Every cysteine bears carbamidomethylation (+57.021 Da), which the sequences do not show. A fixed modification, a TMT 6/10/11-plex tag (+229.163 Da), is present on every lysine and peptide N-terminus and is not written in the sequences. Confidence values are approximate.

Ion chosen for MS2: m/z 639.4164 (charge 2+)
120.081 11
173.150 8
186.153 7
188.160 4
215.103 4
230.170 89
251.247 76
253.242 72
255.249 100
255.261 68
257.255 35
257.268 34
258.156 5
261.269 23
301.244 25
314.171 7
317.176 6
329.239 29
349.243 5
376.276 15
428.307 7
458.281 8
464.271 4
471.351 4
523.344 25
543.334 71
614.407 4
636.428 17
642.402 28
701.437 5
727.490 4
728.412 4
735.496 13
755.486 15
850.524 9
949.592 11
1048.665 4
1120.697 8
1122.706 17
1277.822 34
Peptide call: VVDVIFK
P(correct): 99%
Alternative assignments: nothing close
PTMs: only the fixed ones
Elemental formula: C56[13C]8H106N10[15N]2O14
Calculated monoisotopic mass: 1276.8161 Da
Bond coverage: 6 of 6
Assigned peaks:
- y1, 376.276
- y2, 523.344
- y3, 636.428
- y4, 735.496
- y5, 850.524
- y6, 949.592
- b1, 329.239
- b2, 428.307
- b3, 543.334
- b4, 642.402
- b5, 755.486
- a1, 301.244
- a4, 614.407
- a5, 727.490
- parent, 1277.822
- VDV internal, 314.171
- F immonium, 120.081
- cleaved tag, 230.170

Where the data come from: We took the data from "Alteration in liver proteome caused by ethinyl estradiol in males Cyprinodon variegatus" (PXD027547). Species sampled: Cyprinodon variegatus. Liver proteins extracted in urea/thiourea/CHAPS by sonication, acetone precipitated, trypsin digested, TMT10-plex labelled, pooled, high-pH reversed-phase fractionated into 8 fractions; nanoLC (EASY-nLC) ESI-MS/MS on LTQ Orbitrap Elite. Conditions of this sample: run type: fraction series; material: liver; sex: male; TMT mix: 5 ethinyl estradiol 100 ng/L pools and 5 solvent control (DMSO) pools; time: 7 days exposure. The peptides result from digestion with trypsin. Tandem mass spectra were obtained on LTQ Orbitrap Elite.